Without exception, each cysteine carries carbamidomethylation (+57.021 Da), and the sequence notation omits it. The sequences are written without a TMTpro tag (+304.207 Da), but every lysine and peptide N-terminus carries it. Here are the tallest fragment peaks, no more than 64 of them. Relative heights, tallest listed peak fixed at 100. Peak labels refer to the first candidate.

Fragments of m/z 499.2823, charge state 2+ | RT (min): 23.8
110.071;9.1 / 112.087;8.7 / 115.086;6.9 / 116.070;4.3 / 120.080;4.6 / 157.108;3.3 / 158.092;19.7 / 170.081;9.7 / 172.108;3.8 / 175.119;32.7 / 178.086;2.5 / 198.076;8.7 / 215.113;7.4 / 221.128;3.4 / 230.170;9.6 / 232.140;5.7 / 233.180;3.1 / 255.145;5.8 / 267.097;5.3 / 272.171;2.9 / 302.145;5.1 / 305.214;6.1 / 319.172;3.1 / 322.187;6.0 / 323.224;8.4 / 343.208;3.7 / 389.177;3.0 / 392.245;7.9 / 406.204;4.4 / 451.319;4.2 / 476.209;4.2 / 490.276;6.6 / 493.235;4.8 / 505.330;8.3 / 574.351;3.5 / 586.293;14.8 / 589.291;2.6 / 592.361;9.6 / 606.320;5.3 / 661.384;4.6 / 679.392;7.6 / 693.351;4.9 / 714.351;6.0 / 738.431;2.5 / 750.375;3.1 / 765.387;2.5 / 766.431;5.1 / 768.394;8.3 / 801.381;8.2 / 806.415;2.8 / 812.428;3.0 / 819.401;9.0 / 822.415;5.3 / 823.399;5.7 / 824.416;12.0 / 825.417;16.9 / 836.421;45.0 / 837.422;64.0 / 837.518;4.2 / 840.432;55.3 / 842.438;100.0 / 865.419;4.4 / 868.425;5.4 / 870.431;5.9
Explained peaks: y1 +R at 175.119, y2 +G at 232.140, y3 +S at 319.172, y4 +S at 406.204, y5 +S at 493.235, y6 +L at 606.320, b1 +S at 392.245, b2 +L at 505.330, b3 +S at 592.361, b4 +S at 679.392, b5 +S at 766.431, y1-H2O at 157.108, y1-NH3 at 158.092, y2-NH3 at 215.113, y3-NH3 at 302.145, y4-NH3 at 389.177, y5-NH3 at 476.209, y6-NH3 at 589.291, b3-H2O at 574.351, b4-H2O at 661.384, a5 at 738.431, p-H2O(2+) at 490.276, imm(R-NH3) at 112.087, intact tag at 305.214
Top hit: SLSSSGR
Assignment confidence: 99%
Runners-up: none
Calculated monoisotopic mass: 996.5525 Da
Precursor error: -2.4 ppm
Intensity explained: 26%
Backbone bonds with an ion: 6 of 6
Protein match: Fibrillin-1 (FBN1, P35555)
Protein's organism: Homo sapiens
Observed mass: 996.550 Da

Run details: The material is from Homo sapiens. For digestion, trypsin was used. For these measurements the instrument was Orbitrap Exploris 480 and fragmentation was done by HCD.